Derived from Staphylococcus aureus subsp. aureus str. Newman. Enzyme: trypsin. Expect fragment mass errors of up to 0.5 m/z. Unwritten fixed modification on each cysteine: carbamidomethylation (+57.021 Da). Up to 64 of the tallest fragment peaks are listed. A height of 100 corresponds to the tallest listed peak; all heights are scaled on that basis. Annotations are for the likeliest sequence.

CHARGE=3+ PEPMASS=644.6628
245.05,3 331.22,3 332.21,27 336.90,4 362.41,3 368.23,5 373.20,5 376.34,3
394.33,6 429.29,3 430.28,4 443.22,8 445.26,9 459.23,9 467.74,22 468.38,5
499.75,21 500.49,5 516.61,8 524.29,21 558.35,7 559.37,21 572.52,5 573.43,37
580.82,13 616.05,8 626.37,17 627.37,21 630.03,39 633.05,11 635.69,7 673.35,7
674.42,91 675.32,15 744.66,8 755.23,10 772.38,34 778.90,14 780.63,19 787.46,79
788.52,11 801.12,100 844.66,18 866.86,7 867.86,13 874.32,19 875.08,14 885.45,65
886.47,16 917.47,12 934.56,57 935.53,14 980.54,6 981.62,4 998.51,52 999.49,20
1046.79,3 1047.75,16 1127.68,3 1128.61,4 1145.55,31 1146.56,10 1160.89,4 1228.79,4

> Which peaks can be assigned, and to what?
y2 +FR[Label:13C(6)15N(4)] (332.21) | y3 +I (445.26) | y4 +N (559.37) | y5 +D (674.42) | y6 +I (787.46) | y6++ (394.33) | y7 +F (934.56) | y7++ (467.74) | y8 +L (1047.75) | y8++ (524.29) | y9++ +L (580.82) | y13++ (780.63) | y14++ +Q (844.66) | b2 +DE (245.05) | b3 +Q (373.20) | b4 +G (430.28) | b5 +Q (558.35) | b6 +D (673.35) | b7 +V (772.38) | b8 +L (885.45) | b8++ (443.22) | b9 +L (998.51) | b9++ (499.75) | b10 +F (1145.55) | b10++ (573.43) | b11++ +I (630.03) | b13++ +DN (744.66) | b14++ +I (801.12) | b15++ +F (874.32) | y7-NH3 (917.47) | b9-H2O (980.54) | b10-H2O (1127.68) | b10-NH3 (1128.61) | y5 isotope (675.32) | y6 isotope (788.52) | b8 isotope (886.47) | y7 isotope (935.53) | b9-H2O isotope (981.62) | b9 isotope (999.49) | b10 isotope (1146.56)

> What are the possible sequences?
DEQGQDVLLFIDNIFR[Label:13C(6)15N(4)] (prob. 99%)

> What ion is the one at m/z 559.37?
At m/z 559.37: y4, corresponding to the last 4 residues (NIFR), charge 1+.

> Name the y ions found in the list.
y2, y3, y4, y5, y6, y7, y8, y9, y13 and y14.

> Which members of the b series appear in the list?
b2, b3, b4, b5, b6, b7, b8, b9, b10, b11, b13, b14 and b15.